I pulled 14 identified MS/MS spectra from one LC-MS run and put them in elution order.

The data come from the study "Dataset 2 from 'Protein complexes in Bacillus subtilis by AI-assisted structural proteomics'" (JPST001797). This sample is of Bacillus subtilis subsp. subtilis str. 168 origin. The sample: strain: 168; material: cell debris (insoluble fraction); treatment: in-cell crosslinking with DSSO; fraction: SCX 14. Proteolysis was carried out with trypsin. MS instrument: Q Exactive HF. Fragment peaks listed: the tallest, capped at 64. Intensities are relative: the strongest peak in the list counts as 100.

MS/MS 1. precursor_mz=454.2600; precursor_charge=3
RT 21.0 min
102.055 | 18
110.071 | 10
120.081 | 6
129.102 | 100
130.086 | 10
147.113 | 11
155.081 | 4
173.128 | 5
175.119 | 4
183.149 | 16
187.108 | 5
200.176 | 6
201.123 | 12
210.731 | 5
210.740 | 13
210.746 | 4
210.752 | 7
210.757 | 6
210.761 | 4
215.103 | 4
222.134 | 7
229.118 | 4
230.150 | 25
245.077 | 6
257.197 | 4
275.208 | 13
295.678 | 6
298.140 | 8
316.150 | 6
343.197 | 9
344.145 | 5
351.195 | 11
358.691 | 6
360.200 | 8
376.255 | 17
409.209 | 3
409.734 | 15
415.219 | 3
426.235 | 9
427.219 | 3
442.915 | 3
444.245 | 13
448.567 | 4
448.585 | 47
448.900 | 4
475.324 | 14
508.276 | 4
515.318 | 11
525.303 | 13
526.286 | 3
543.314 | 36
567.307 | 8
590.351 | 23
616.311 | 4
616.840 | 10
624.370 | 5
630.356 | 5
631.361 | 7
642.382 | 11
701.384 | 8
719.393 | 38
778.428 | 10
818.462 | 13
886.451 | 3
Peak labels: 102.055 = Imm-E, 129.102 = y1-H2O, 130.086 = y1-NH3, 147.113 = y1, 173.128 = int TV-CO, 187.108 = int VD-CO, 200.176 = a2, 201.123 = int TV, 215.103 = int VD, 229.118 = int VE, 230.150 = int TK, 245.077 = int ED, 257.197 = y2-H2O, 275.208 = y2, 295.678 = y5^2+, 298.140 = int VDT-H2O, 316.150 = int VDT, 343.197 = b3, 344.145 = int VED, 351.195 = y6-H2O^2+, 360.200 = y6^2+, 376.255 = y3, 409.734 = y7^2+, 415.219 = int VDTV, 426.235 = b4-H2O, 427.219 = b4-NH3, 444.245 = b4, 448.585 = precursor-NH3^3+, 475.324 = y4, 515.318 = a5, 525.303 = b5-H2O, 526.286 = b5-NH3, 543.314 = b5, 567.307 = y10^2+, 590.351 = y5, 616.840 = y11^2+, 624.370 = b6-H2O, 642.382 = b6, 701.384 = y6-H2O, 719.393 = y6, 818.462 = y7, 886.451 = b8
What it could be:
  KVDTVVEDVTKK: 99%
PTMs: none; Monoisotopic mass: 1359.7609 Da; Precursor mass error: -2.0 ppm; Bond coverage: 11 of 11

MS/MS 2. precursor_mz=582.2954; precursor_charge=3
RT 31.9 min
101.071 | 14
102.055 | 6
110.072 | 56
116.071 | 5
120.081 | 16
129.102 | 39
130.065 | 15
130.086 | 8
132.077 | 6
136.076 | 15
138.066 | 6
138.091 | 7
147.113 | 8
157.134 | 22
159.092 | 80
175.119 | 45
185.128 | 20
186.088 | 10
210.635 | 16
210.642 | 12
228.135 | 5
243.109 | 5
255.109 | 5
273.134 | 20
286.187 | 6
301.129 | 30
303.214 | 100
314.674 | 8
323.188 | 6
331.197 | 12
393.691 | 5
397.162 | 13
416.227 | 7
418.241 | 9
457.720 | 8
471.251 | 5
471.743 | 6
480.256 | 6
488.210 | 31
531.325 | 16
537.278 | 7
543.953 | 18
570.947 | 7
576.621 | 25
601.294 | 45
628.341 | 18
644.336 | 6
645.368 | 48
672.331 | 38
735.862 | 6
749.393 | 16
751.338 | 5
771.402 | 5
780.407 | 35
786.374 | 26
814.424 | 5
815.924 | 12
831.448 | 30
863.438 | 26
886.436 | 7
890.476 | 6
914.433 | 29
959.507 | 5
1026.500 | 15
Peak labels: 101.071 = Imm-Q, 102.055 = Imm-E, 157.134 = int IA-CO, 159.092 = Imm-W, 175.119 = y1, 185.128 = int IA, 186.088 = int AN, 228.135 = int NL, 243.109 = int NQ, 255.109 = b2-NH3, 273.134 = int WN-CO, 286.187 = y2-NH3, 301.129 = int WN, 303.214 = y2, 314.674 = y5-NH3^2+, 323.188 = y5^2+, 393.691 = b7^2+, 416.227 = y6^2+, 418.241 = y3, 457.720 = b8^2+, 471.251 = y7-H2O^2+, 471.743 = y7-NH3^2+, 480.256 = y7^2+, 488.210 = b4, 531.325 = y4, 537.278 = y8^2+, 543.953 = y13^3+, 576.621 = precursor-NH3^3+, 601.294 = b5, 628.341 = y5-NH3, 644.336 = a6, 645.368 = y5, 672.331 = b6, 786.374 = b7, 814.424 = y6-NH3, 831.448 = y6, 886.436 = a8, 914.433 = b8, 959.507 = y7
What it could be:
  DRSEIANQWNLDKR: 99%
PTMs: none; Monoisotopic mass: 1743.8652 Da; Precursor mass error: -0.5 ppm; Bond coverage: 11 of 13

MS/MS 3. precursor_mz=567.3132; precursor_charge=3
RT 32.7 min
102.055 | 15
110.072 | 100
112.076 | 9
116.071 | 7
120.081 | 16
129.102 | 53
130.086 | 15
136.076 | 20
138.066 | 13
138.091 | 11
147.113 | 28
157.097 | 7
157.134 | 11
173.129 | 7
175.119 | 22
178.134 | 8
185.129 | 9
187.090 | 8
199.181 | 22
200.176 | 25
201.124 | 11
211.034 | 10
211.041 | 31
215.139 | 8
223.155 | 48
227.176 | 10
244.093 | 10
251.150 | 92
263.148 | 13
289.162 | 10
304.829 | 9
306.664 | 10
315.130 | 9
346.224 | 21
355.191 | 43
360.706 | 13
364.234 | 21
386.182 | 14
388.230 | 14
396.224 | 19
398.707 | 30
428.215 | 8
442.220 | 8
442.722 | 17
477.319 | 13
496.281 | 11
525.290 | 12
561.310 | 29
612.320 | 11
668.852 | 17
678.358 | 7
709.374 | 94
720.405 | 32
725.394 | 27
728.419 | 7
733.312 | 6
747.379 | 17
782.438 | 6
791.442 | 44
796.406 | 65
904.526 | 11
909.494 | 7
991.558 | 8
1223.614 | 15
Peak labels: 102.055 = Imm-E, 110.072 = Imm-H, 157.134 = int AL-CO, 173.129 = int LS-CO, 175.119 = y1, 185.129 = int AL, 199.181 = int LI-CO, 201.124 = int LS, 223.155 = a2, 227.176 = int LI, 244.093 = int GGE, 251.150 = b2, 263.148 = y4^2+, 289.162 = y2, 306.664 = y5^2+, 315.130 = int GGEA, 346.224 = b3-H2O, 355.191 = y6^2+, 360.706 = b7^2+, 364.234 = b3, 388.230 = y3, 396.224 = b8^2+, 398.707 = y7^2+, 477.319 = b4, 496.281 = b10^2+, 525.290 = y4, 561.310 = precursor-H2O^3+, 612.320 = y5, 668.852 = y13^2+, 709.374 = y6, 720.405 = b7, 725.394 = y14^2+, 791.442 = b8, 796.406 = y7, 904.526 = b9, 909.494 = y8, 991.558 = b10, 1223.614 = y12
What it could be:
  HLIIGGEALSPSHVNR: 99%
PTMs: none; Monoisotopic mass: 1698.9166 Da; Precursor mass error: +0.7 ppm; Bond coverage: 12 of 15

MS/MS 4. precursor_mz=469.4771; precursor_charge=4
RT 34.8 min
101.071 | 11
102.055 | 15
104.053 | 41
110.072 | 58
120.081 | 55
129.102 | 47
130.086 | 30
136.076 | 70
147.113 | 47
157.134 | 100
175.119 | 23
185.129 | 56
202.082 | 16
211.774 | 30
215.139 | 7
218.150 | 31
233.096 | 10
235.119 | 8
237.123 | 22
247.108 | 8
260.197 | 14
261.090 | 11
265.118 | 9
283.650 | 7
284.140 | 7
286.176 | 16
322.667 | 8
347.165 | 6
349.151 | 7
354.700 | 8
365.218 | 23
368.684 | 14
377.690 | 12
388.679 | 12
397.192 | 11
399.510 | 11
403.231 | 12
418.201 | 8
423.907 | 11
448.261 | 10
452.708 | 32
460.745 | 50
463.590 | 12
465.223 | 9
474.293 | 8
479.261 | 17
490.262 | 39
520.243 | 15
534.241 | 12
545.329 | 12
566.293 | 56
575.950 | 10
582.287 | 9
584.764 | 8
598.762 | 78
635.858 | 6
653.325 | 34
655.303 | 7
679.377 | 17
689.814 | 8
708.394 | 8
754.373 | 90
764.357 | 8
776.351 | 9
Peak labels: 101.071 = Imm-Q, 102.055 = Imm-E, 104.053 = Imm-M, 110.072 = Imm-H, 120.081 = Imm-F, 129.102 = y1-H2O, 130.086 = y1-NH3, 136.076 = Imm-Y, 147.113 = y1, 202.082 = int SN, 218.150 = y2, 233.096 = a2, 261.090 = b2, 283.650 = y5^2+, 349.151 = int SNF, 365.218 = y3, 388.679 = b7^2+, 399.510 = b10^3+, 452.708 = b8^2+, 465.223 = precursor-NH3^4+, 479.261 = y4, 534.241 = b9^2+, 566.293 = y5, 598.762 = b10^2+, 655.303 = b11^2+, 679.377 = y6, 689.814 = b12-H2O^2+, 776.351 = b7
What it could be:
  MEAHGIHQYEISNFAK: 99%
PTMs: none; Monoisotopic mass: 1873.8781 Da; Precursor mass error: +0.6 ppm; Bond coverage: 10 of 15

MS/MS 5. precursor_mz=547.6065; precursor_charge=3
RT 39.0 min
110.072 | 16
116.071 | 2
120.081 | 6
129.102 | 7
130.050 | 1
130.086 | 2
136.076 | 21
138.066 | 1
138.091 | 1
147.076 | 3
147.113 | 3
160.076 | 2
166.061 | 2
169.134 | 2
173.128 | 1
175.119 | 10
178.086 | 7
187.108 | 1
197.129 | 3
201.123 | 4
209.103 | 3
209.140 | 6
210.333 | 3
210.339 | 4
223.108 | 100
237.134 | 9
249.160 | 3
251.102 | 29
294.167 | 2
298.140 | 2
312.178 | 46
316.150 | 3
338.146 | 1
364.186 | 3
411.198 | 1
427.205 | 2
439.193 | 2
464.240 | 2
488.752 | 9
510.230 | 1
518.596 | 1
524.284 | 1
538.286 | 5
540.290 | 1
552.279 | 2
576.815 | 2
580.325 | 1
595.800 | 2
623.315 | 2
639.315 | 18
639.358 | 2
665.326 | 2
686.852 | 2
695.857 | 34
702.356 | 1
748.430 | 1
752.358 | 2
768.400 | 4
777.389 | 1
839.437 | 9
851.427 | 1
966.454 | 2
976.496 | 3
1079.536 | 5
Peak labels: 110.072 = Imm-H, 136.076 = Imm-Y, 173.128 = int LS-CO, 175.119 = y1, 201.123 = int LS, 209.103 = int HA, 209.140 = int VH-CO, 223.108 = a2, 237.134 = int VH, 251.102 = b2, 294.167 = y2-H2O, 298.140 = int LSD-H2O, 312.178 = y2, 316.150 = int LSD, 338.146 = int HAE, 364.186 = b3, 427.205 = y3, 439.193 = int SDVH, 464.240 = y12^3+, 488.752 = y8^2+, 518.596 = y13^3+, 538.286 = y9^2+, 540.290 = y4, 595.800 = y10^2+, 639.315 = y11^2+, 639.358 = y5, 686.852 = y12-H2O^2+, 695.857 = y12^2+, 768.400 = y6, 777.389 = y13^2+, 839.437 = y7, 976.496 = y8
What it could be:
  SYLSDVHAEVIDHR: 99%
PTMs: none; Monoisotopic mass: 1639.7954 Da; Precursor mass error: +1.4 ppm; Bond coverage: 13 of 13

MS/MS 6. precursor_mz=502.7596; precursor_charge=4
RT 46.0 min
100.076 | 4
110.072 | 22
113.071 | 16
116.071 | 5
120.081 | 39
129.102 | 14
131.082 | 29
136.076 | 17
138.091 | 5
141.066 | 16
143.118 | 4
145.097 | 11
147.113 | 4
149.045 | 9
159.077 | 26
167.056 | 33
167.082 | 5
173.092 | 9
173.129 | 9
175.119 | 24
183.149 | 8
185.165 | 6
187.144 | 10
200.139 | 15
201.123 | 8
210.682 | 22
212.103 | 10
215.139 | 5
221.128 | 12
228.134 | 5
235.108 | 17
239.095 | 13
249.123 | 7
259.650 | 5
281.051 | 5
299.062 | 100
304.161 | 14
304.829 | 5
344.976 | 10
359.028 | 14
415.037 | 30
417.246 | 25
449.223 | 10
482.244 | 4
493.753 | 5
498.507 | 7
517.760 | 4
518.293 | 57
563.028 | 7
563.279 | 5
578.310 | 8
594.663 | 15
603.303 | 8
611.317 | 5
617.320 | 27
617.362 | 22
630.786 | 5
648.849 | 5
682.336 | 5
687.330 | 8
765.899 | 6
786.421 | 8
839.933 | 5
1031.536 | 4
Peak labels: 110.072 = Imm-H, 120.081 = Imm-F, 131.082 = a2, 141.066 = b2-H2O, 145.097 = int TA-CO, 159.077 = b2, 173.092 = int TA, 173.129 = int VT-CO, 175.119 = y1, 187.144 = int TL-CO, 201.123 = int VT, 212.103 = b3-H2O, 215.139 = int TL, 221.128 = int TF-CO, 235.108 = int FS, 249.123 = int TF, 259.650 = y4^2+, 304.161 = y2, 417.246 = y3, 498.507 = precursor-NH3^4+, 518.293 = y4, 617.320 = y16^3+, 617.362 = y5, 630.786 = b12-H2O^2+, 648.849 = y11^2+, 687.330 = b13-H2O^2+, 765.899 = y13^2+, 1031.536 = y9
What it could be:
  GTATFSFHKDEGIVTLER: 99%
PTMs: none; Monoisotopic mass: 2007.0062 Da; Precursor mass error: +1.6 ppm; Bond coverage: 9 of 17

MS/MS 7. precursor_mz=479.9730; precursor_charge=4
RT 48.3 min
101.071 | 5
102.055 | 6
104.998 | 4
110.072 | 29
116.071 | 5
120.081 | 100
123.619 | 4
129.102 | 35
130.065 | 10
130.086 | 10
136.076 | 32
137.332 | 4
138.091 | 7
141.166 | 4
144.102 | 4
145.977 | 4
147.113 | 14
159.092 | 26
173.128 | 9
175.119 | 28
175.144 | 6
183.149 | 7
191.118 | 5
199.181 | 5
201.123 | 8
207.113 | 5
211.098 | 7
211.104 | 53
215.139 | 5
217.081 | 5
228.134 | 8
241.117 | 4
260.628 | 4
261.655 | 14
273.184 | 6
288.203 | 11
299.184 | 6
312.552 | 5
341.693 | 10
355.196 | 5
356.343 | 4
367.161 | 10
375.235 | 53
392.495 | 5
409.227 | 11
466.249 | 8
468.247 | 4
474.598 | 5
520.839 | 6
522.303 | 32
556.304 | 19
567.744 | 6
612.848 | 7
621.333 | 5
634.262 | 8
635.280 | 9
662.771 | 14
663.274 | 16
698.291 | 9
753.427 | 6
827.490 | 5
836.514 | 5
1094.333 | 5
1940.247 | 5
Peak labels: 110.072 = Imm-H, 120.081 = Imm-F, 159.092 = Imm-W, 173.128 = int SI-CO, 175.119 = y1, 201.123 = int SI, 261.655 = y4^2+, 288.203 = y2, 375.235 = y3, 522.303 = y4, 567.744 = b10-H2O^2+, 634.262 = b11^2+, 662.771 = b12^2+, 663.274 = b12^2+ isotope, 698.291 = b13^2+
What it could be:
  GDLHMHSTWSDGAFSIR: 90%
PTMs: none; Monoisotopic mass: 1915.8635 Da; Precursor mass error: -0.3 ppm; Bond coverage: 6 of 16

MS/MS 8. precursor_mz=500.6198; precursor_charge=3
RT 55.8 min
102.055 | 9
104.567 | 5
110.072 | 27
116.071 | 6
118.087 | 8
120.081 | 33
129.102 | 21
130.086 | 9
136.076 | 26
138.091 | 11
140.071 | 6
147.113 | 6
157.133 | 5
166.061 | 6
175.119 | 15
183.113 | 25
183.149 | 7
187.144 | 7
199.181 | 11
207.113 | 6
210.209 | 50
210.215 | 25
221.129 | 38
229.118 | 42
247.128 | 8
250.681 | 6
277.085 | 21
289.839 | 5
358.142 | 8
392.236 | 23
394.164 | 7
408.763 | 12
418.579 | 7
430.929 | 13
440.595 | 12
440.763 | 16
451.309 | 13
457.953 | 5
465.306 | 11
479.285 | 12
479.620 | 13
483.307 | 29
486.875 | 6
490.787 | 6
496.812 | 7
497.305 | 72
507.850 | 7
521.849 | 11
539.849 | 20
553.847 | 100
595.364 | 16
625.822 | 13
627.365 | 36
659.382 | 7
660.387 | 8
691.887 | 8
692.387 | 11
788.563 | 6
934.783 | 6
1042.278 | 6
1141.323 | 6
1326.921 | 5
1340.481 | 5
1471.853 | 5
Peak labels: 102.055 = Imm-E, 118.087 = y1, 229.118 = y2-H2O, 247.128 = y2, 392.236 = b6^2+, 394.164 = y3, 440.763 = b7^2+, 479.285 = precursor-CH4SO^3+, 479.620 = precursor-CH4SO^3+ isotope, 497.305 = b8^2+, 553.847 = b9^2+, 627.365 = b10^2+, 691.887 = b11^2+, 692.387 = b11^2+ isotope
What it could be:
  RRPM[+15.9949]ILPIIM[+15.9949]EV: 99%
PTMs: oxidation on M4 and oxidation on M10; Monoisotopic mass: 1498.8364 Da; Precursor mass error: +0.8 ppm; Bond coverage: 6 of 11

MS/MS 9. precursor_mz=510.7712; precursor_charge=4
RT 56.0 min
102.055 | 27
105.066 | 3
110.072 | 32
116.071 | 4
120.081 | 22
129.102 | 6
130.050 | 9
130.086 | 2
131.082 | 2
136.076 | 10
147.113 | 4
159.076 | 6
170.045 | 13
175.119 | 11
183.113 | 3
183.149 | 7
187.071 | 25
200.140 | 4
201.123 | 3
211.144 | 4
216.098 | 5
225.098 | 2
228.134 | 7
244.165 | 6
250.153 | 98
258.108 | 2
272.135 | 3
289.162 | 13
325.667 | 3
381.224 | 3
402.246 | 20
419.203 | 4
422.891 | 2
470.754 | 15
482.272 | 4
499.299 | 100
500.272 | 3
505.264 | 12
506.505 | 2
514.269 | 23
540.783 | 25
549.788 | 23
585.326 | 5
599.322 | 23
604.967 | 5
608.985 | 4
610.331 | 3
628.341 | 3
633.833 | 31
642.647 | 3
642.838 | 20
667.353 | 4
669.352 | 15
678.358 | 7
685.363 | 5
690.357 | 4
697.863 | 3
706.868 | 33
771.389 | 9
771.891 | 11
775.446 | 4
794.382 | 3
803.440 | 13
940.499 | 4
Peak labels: 102.055 = Imm-E, 110.072 = Imm-H, 120.081 = Imm-F, 131.082 = int SA-CO, 159.076 = int SA, 175.119 = y1, 183.113 = int LS-H2O, 183.149 = int PL-CO, 187.071 = int GE, 200.140 = int LN-CO, 201.123 = int LS, 211.144 = int PL, 216.098 = int SAG, 225.098 = int HS, 228.134 = int LN, 250.153 = y4^2+, 258.108 = int AGE, 272.135 = y2-NH3, 289.162 = y2, 402.246 = y3, 419.203 = b3, 470.754 = b8^2+, 482.272 = y4-NH3, 499.299 = y4, 505.264 = b9-H2O^2+, 514.269 = b9^2+, 540.783 = b10-H2O^2+, 549.788 = b10^2+, 599.322 = b11^2+, 610.331 = y5-H2O, 628.341 = y5, 633.833 = b12-H2O^2+, 642.838 = b12^2+, 667.353 = y6-H2O, 669.352 = b13-H2O^2+, 678.358 = b13^2+, 685.363 = y6, 690.357 = b6, 697.863 = b14-H2O^2+, 706.868 = b14^2+, 771.389 = b15^2+, 771.891 = b15^2+ isotope, 775.446 = a7, 803.440 = b7, 940.499 = b8
What it could be:
  RFDLSALHSAVSAGEPLNR: 99%
PTMs: none; Monoisotopic mass: 2039.0548 Da; Precursor mass error: +0.4 ppm; Bond coverage: 14 of 18

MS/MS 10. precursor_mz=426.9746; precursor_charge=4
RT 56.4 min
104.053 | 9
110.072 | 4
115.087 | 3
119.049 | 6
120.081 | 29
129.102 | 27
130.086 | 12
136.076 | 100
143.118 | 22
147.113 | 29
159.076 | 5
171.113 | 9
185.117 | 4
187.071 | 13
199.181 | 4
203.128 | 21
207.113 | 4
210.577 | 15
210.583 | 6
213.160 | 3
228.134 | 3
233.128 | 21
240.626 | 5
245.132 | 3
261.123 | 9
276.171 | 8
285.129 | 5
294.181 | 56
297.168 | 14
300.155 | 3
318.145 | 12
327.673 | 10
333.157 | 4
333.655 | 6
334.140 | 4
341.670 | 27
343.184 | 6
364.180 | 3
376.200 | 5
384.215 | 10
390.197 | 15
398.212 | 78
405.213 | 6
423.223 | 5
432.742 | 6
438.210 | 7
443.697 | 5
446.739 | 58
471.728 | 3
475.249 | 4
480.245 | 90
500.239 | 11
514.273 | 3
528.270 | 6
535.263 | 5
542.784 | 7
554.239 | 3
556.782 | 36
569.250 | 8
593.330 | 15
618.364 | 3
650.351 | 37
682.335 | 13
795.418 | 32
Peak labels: 104.053 = Imm-M, 110.072 = Imm-H, 120.081 = Imm-F, 129.102 = y1-H2O, 130.086 = y1-NH3, 136.076 = Imm-Y, 143.118 = int GL-CO, 147.113 = y1, 159.076 = int GE-CO, 171.113 = int GL, 187.071 = int GE, 228.134 = int GLG, 233.128 = int PY-CO, 240.626 = y4^2+, 245.132 = int ML, 261.123 = int PY, 276.171 = y2-H2O, 285.129 = b5^2+, 294.181 = y2, 297.168 = y5^2+, 300.155 = int LGE, 318.145 = int PYG, 333.157 = b6-NH3^2+, 334.140 = int GEF, 341.670 = b6^2+, 398.212 = b7^2+, 405.213 = y3-H2O, 423.223 = y3, 438.210 = b4, 446.739 = b8^2+, 480.245 = y4, 528.270 = b9^2+, 556.782 = b10^2+, 569.250 = b5, 593.330 = y5, 650.351 = y6, 682.335 = b6, 795.418 = b7
What it could be:
  KGDHMLLPYGLGEFK: 99%
PTMs: none; Monoisotopic mass: 1703.8705 Da; Precursor mass error: -0.7 ppm; Bond coverage: 11 of 14

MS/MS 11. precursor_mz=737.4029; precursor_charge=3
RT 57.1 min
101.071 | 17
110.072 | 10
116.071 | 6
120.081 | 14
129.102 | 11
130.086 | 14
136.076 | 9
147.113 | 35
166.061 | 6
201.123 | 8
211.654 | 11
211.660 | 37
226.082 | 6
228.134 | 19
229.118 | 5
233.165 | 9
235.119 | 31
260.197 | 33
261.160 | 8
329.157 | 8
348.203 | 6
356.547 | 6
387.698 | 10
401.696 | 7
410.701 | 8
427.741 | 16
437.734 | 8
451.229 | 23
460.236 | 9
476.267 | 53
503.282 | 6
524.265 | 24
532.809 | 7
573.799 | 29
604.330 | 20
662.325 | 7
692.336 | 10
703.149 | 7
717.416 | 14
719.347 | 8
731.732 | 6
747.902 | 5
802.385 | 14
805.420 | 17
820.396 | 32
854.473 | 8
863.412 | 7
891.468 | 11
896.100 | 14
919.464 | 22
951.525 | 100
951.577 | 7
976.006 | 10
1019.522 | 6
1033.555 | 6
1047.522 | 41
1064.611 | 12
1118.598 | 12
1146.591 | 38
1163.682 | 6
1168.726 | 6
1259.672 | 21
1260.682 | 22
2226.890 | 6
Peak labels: 101.071 = Imm-Q, 110.072 = Imm-H, 129.102 = y1-H2O, 130.086 = y1-NH3, 136.076 = Imm-Y, 147.113 = y1, 201.123 = int TV, 228.134 = int VQ, 235.119 = int PH, 260.197 = y2, 329.157 = b3, 348.203 = int IPH, 401.696 = b8-H2O^2+, 410.701 = b8^2+, 427.741 = y7^2+, 451.229 = b9-H2O^2+, 460.236 = b9^2+, 476.267 = y8^2+, 503.282 = y4, 524.265 = b10^2+, 532.809 = y9^2+, 573.799 = b11^2+, 604.330 = y5, 662.325 = b6, 692.336 = int PHITNE, 717.416 = y6, 719.347 = b7, 731.732 = precursor-NH3^3+, 802.385 = b8-H2O, 820.396 = b8, 854.473 = y7, 891.468 = a9, 919.464 = b9, 951.525 = y8, 976.006 = b18^2+, 1019.522 = a10, 1047.522 = b10, 1064.611 = y9, 1118.598 = a11, 1146.591 = b11, 1163.682 = y10, 1259.672 = b12, 1260.682 = b12 isotope
What it could be:
  RGDYLGGTVQVIPHITNELK: 99%
PTMs: none; Monoisotopic mass: 2209.1855 Da; Precursor mass error: +0.6 ppm; Bond coverage: 14 of 19

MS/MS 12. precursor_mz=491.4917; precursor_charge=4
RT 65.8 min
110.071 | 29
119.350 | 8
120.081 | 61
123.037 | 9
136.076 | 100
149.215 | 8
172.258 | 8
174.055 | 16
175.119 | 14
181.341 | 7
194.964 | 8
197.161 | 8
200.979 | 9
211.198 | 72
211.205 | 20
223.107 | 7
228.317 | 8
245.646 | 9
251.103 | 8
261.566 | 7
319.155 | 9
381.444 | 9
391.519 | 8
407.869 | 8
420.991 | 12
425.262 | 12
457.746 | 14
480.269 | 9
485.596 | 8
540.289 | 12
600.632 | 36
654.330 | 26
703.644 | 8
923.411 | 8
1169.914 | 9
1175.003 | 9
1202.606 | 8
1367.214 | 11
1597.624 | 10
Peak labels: 110.071 = Imm-H, 120.081 = Imm-F, 136.076 = Imm-Y, 175.119 = y1, 223.107 = a2, 251.103 = b2, 319.155 = y5-NH3^2+, 425.262 = y3, 457.746 = y7^2+, 540.289 = y4, 600.632 = y15^3+, 654.330 = y5
What it could be:
  YSSLHEFANFLNDIHR: 90%
PTMs: none; Monoisotopic mass: 1961.9384 Da; Precursor mass error: -0.4 ppm; Bond coverage: 7 of 15

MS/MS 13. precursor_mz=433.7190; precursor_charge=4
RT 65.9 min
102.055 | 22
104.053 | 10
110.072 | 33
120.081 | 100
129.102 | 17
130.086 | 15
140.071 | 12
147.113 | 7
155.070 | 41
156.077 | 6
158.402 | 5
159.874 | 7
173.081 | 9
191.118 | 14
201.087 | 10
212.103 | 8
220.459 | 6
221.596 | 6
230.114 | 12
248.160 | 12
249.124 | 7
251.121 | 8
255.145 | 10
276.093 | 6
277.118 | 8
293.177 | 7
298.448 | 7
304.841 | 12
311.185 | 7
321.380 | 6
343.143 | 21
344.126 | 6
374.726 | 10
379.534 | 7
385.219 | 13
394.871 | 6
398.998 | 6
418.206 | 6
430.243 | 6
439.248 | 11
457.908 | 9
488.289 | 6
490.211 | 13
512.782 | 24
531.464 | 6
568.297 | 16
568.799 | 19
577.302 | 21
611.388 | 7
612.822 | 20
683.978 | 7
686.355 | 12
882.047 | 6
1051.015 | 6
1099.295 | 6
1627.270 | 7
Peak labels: 102.055 = Imm-E, 104.053 = Imm-M, 110.072 = Imm-H, 120.081 = Imm-F, 129.102 = y1-H2O, 130.086 = y1-NH3, 147.113 = y1, 201.087 = int AE, 212.103 = b2-H2O, 230.114 = b2, 248.160 = y2, 249.124 = int EF-CO, 277.118 = int EF, 343.143 = b3-H2O, 344.126 = b3-NH3, 374.726 = y6^2+, 385.219 = y3, 430.243 = y7-H2O^2+, 439.248 = y7^2+, 457.908 = y11^3+, 490.211 = b4-H2O, 512.782 = y8^2+, 568.297 = y9-H2O^2+, 568.799 = y9-H2O^2+ isotope, 577.302 = y9^2+, 611.388 = y5, 612.822 = y10^2+, 686.355 = y11^2+
What it could be:
  QTMFAEFEHLIHTK: 99%
PTMs: none; Monoisotopic mass: 1730.8450 Da; Precursor mass error: +1.1 ppm; Bond coverage: 11 of 13

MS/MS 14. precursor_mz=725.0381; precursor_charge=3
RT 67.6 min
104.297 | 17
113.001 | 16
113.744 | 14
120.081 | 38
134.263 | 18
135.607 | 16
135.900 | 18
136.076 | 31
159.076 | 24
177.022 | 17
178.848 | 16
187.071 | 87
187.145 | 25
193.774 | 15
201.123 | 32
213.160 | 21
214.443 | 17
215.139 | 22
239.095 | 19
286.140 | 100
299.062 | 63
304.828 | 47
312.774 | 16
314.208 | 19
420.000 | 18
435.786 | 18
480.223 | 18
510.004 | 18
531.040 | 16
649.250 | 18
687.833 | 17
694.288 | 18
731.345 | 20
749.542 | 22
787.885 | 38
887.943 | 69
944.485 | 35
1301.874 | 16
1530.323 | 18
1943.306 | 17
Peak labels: 159.076 = a2, 187.071 = b2, 286.140 = b3, 314.208 = int ISL, 731.345 = y14^2+, 787.885 = y15^2+, 887.943 = y17^2+, 944.485 = y18^2+
What it could be:
  DAVISLLADTNADQIEGDKGK: 90%
PTMs: none; Monoisotopic mass: 2172.0910 Da; Precursor mass error: +0.7 ppm; Bond coverage: 5 of 20